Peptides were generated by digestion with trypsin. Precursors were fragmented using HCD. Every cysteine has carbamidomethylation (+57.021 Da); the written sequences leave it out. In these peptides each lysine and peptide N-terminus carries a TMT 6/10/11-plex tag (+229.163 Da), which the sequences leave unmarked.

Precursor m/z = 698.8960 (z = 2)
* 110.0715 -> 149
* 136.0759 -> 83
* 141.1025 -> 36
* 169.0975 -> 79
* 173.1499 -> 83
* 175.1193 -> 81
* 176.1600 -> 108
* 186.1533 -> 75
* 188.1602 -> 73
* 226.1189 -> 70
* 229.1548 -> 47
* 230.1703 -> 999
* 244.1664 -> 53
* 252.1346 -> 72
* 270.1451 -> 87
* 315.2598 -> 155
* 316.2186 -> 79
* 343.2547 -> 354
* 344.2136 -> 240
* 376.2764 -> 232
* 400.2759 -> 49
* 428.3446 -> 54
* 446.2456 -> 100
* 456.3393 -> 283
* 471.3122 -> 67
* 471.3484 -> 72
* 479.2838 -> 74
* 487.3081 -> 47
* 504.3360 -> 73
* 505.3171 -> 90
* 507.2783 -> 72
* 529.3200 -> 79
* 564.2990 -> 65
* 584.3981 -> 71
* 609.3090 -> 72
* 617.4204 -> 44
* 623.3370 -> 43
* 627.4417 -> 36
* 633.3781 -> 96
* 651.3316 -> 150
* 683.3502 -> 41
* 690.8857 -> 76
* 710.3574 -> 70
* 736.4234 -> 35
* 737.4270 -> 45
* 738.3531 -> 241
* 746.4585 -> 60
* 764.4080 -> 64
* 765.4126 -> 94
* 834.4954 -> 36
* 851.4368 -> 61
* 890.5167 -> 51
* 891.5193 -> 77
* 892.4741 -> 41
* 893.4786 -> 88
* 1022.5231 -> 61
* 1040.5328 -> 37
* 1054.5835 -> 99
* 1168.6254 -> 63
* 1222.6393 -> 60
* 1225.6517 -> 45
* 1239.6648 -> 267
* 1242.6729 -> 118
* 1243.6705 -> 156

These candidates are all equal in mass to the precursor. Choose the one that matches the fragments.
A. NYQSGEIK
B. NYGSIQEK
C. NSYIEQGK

Candidate B, NYGSIQEK. Ion types: b and y; matched: 4 for A, 11 for B and 2 for C.

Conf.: near certain
Annotated peaks: 136.08 (imm(Y)), 230.17 (whole tag), 316.22 (a1), 344.21 (b1), 376.28 (y1), 479.28 (a2), 487.31 (y2-H2O), 505.32 (y2), 507.28 (b2), 564.30 (b3), 623.34 (a4), 633.38 (y3), 651.33 (b4), 736.42 (a5), 746.46 (y4), 764.41 (b5), 890.52 (y6), 892.47 (b6)